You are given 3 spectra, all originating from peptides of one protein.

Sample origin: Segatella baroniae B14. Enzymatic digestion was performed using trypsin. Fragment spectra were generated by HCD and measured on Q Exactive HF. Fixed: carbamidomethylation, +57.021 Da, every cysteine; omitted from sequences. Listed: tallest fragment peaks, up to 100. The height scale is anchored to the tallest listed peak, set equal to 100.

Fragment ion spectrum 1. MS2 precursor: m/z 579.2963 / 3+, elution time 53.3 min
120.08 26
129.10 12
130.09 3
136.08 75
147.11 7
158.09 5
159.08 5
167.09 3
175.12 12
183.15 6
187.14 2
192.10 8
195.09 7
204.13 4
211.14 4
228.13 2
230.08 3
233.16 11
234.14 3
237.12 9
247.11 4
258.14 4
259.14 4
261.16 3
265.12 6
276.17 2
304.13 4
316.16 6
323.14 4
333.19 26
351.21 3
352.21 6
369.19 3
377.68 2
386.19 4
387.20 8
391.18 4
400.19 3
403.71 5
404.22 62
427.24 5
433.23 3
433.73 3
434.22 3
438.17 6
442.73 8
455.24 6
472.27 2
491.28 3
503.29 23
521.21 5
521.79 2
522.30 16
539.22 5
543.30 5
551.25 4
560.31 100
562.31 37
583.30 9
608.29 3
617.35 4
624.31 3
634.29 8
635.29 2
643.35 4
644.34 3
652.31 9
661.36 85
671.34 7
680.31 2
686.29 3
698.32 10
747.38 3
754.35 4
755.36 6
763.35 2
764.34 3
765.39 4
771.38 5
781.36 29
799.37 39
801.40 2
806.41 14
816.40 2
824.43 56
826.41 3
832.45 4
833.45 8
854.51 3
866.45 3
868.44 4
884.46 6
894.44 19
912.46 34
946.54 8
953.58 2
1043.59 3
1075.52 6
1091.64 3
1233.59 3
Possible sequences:
1) FLGHQDTIYTGVAGTR: 0.99
Fragment annotation: 120.08: imm. F | 136.08: imm. Y | 158.09: y(1)-NH3 | 159.08: internal TG | 167.09: internal GH-CO | 175.12: y(1) | 195.09: internal GH | 228.13: internal GVA | 233.16: a(2) | 237.12: internal YT-CO | 247.11: internal YT-H2O | 258.14: internal TGV | 259.14: y(2)-NH3 | 261.16: b(2) | 265.12: internal YT | 276.17: y(2) | 316.16: y(3)-NH3 | 323.14: internal GHQ | 333.19: y(3) | 387.20: y(4)-NH3 | 391.18: b(7)-H2O++ | 400.19: b(7)++ | 403.71: y(8)-H2O++ | 404.22: y(4) | 427.24: a(4) | 438.17: internal GHQD | 455.24: b(4) | 503.29: y(5) | 560.31: y(6) | 583.30: b(5) | 608.29: b(11)-H2O++ | 643.35: y(7)-H2O | 644.34: y(7)-NH3 | 661.36: y(7) | 680.31: b(6)-H2O | 698.32: b(6) | 771.38: a(7) | 781.36: b(7)-H2O | 799.37: b(7) | 806.41: y(8)-H2O | 824.43: y(8) | 868.44: prec++ | 884.46: a(8) | 894.44: b(8)-H2O | 912.46: b(8) | 1075.52: b(9) | 1233.59: b(11)

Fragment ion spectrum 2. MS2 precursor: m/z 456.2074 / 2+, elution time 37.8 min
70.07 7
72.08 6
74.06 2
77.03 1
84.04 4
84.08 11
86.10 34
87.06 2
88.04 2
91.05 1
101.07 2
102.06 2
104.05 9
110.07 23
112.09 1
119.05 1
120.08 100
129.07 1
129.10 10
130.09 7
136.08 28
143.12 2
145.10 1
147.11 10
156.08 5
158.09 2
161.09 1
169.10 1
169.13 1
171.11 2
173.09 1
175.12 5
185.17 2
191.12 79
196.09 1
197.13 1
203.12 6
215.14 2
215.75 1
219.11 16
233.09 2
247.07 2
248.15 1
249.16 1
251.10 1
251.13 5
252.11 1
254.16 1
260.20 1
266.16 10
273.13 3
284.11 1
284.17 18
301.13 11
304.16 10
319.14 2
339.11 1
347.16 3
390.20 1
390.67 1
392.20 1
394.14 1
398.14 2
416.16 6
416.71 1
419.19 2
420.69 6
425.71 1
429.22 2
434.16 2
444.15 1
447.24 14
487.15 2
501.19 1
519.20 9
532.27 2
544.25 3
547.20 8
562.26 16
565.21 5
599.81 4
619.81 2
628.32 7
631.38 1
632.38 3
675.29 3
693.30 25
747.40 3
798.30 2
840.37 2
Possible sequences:
1) AFMDYHK: 0.99
Fragment annotation: 84.08: imm. K-NH3 | 88.04: imm. D | 104.05: imm. M | 110.07: imm. H | 120.08: imm. F | 129.10: y(1)-H2O | 130.09: y(1)-NH3 | 136.08: imm. Y | 147.11: y(1) | 191.12: a(2) | 219.11: b(2) | 247.07: internal MD | 266.16: y(2)-H2O | 273.13: internal YH-CO | 284.17: y(2) | 301.13: internal YH | 347.16: y(5)++ | 394.14: internal FMD | 416.16: internal DYH | 420.69: y(6)++ | 429.22: y(3)-H2O | 447.24: y(3) | 544.25: y(4)-H2O | 547.20: internal MDYH | 562.26: y(4) | 675.29: y(5)-H2O | 693.30: y(5) | 840.37: y(6)

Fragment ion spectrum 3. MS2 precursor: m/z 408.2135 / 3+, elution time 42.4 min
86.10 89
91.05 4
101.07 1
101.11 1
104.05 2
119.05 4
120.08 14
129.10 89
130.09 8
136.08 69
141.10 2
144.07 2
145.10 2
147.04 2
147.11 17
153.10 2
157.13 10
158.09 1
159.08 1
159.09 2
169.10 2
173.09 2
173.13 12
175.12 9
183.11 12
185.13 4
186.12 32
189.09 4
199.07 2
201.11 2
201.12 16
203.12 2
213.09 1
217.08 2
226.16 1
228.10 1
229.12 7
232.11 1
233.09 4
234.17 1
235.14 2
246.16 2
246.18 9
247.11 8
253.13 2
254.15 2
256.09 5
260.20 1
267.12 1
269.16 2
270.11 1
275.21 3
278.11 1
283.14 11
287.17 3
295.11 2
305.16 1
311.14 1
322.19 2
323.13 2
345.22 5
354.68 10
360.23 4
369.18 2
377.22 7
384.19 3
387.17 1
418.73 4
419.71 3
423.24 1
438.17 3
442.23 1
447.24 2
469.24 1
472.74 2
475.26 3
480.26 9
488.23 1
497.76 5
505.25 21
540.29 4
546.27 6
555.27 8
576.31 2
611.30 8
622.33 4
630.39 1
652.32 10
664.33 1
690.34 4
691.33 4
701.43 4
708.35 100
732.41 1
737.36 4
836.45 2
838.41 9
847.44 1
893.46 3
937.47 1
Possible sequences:
1) LDTGKPMGTFR: 0.99
Fragment annotation: 86.10: imm. L/I | 101.11: imm. K | 104.05: imm. M | 120.08: imm. F | 158.09: y(1)-NH3 | 159.08: internal TG | 175.12: y(1) | 186.12: internal GK | 189.09: internal DT-CO | 199.07: internal DT-H2O | 201.12: a(2) | 217.08: internal DT | 226.16: internal KP | 229.12: b(2) | 269.16: internal TGK-H2O | 287.17: internal TGK | 305.16: y(2)-NH3 | 322.19: y(2) | 354.68: y(6)++ | 369.18: b(4)-H2O | 387.17: internal PMGT | 418.73: y(7)++ | 423.24: y(3) | 447.24: y(8)++ | 480.26: y(4) | 497.76: y(9)++ | 546.27: y(10)-H2O++ | 555.27: y(10)++ | 611.30: y(5) | 690.34: y(6)-H2O | 691.33: y(6)-NH3 | 708.35: y(6) | 836.45: y(7) | 893.46: y(8)

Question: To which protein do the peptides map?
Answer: Pectinesterase (PBR_0733, D8DT54).

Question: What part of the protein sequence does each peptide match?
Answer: AFMDYHK (51-57), LDTGKPMGTFR (102-112), FLGHQDTIYTGVAGTR (157-172).

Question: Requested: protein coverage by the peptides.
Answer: 10%, that is 34 of 325 residues.